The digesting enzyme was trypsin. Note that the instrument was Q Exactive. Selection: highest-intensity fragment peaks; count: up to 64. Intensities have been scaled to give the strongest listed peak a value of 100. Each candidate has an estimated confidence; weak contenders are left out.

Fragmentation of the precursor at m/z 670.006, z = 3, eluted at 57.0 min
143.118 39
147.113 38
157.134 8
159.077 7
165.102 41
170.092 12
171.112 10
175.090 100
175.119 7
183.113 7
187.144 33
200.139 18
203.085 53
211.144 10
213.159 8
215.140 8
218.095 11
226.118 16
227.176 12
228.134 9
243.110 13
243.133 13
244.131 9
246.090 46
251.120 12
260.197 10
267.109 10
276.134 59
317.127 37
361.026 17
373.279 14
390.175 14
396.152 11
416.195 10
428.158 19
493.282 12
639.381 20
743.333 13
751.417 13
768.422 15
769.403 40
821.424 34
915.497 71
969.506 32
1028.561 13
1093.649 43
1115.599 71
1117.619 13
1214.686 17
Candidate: AMFQNMAVSLFEHELIK
P(correct): 99%
Modified residues: none
Intensity explained: 68%
Bonds covered: 10 of 16
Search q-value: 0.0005
Measured neutral mass: 2006.996 Da
Order taken from the database: A1-M2, F3-A7, H13-E14
Explained peaks: 175.09 (a2), 1115.60 (y9), 915.50 (y7), 276.13 (int(FQ)), 203.09 (b2), 246.09 (int(NM)), 143.12 (int(AV-CO)), 147.11 (y1), 317.13 (int(NMA)), 821.42 (y14-NH3^2+), 187.14 (y3^2+), 639.38 (y5), 1214.69 (y10), 768.42 (y6), 373.28 (y3), 390.18 (int(FQN)), 243.11 (int(QN)), 1028.56 (y8), 243.13 (int(EL)), 227.18 (int(LI)), 396.15 (int(EHE)), 218.10 (int(NM-CO)), 260.20 (y2), 267.11 (int(EH)), 416.20 (int(NMAV)), 171.11 (int(AV)), 215.14 (int(EL-CO))